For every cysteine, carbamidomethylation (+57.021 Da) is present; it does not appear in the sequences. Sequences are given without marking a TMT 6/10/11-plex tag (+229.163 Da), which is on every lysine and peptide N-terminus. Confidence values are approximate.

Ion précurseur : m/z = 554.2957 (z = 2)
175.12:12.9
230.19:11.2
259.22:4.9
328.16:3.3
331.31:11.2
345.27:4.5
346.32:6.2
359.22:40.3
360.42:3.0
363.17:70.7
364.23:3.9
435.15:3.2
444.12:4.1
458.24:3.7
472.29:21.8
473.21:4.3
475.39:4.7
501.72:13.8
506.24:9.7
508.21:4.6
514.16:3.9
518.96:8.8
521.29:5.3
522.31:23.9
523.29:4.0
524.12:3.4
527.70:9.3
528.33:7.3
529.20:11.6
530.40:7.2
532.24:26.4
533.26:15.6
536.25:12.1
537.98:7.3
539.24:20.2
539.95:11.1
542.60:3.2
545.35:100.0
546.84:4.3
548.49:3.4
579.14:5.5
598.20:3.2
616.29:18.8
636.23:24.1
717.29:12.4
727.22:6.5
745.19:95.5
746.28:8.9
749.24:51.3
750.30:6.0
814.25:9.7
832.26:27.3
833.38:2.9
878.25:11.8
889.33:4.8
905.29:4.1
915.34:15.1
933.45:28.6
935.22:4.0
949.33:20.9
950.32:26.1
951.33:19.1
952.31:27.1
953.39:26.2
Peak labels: 175.12 (y1); 363.17 (y3); 579.14 (y5); 636.23 (y6); 749.24 (y7); 359.22 (b1); 472.29 (b2); 529.20 (b3); 616.29 (b4); 745.19 (b5); 832.26 (b6); 933.45 (b7); 915.34 (b7-H2O); 331.31 (a1); 545.35 (prec-H2O++); 360.42 (b1 isotope); 364.23 (y3 isotope); 473.21 (b2 isotope); 746.28 (b5 isotope); 750.30 (y7 isotope); 833.38 (b6 isotope)
First choice: ELGSESTR - near certain, 99%
PTMs: only the fixed ones | Molecular formula: C42[13C]4H79N12[15N]O18 | Monoisotopic mass: 1106.5771 Da | Explained intensity: 57% | Cleavages seen: 7 of 7 | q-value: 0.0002 | Protein: [F-actin]-monooxygenase MICAL3 (Mical3, Q8CJ19) | Position in protein: 1635-1642 | Protein's organism: Mus musculus | Precursor neutral mass: 1106.577 Da

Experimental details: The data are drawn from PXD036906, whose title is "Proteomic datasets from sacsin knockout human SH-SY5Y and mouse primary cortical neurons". The sample derives from Mus musculus. Digestion enzyme: trypsin. MS/MS fragmentation: CID. MS2 resolution: low (0.5 m/z tolerance).